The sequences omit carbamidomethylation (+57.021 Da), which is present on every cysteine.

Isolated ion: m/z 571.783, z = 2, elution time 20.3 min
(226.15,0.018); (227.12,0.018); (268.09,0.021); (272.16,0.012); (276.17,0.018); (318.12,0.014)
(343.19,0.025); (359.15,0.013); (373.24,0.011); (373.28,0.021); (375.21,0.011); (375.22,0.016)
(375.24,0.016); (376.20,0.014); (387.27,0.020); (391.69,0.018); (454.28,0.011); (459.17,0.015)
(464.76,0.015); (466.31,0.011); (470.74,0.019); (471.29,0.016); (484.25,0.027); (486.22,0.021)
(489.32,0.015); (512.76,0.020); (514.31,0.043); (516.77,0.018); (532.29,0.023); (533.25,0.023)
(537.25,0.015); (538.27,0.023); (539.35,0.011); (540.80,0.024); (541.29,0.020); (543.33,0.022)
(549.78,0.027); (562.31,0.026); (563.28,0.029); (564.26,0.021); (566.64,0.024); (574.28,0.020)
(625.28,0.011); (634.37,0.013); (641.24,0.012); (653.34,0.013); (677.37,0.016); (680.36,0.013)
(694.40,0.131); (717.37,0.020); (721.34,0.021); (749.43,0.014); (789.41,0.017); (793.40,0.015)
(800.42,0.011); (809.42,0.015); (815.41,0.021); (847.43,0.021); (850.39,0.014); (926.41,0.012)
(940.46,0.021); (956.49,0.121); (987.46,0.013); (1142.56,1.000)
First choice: ADFDYRVTR (prob. 0.99)
PTMs: none | Theoretical neutral mass: 1141.5516 Da | Explained intensity: 59% | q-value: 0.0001 | Precursor neutral mass: 1141.551 Da
Interpreted peaks:
- y2, 276.17
- y3, 375.24
- y4-NH3, 514.31
- p-NH3²⁺, 563.28
- y5-NH3, 677.37
- y5, 694.40
- y6, 809.42
- y7, 956.49
- p, 1142.56

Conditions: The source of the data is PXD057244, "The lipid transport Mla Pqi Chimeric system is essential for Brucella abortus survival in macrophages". Organism(s): Brucella abortus. Conditions of this sample: material: cell lysate; extract: Strep-tag affinity pull-down of MpcA (MagStrep XT beads). Digestion enzyme: trypsin. The measurements were made on timsTOF Pro.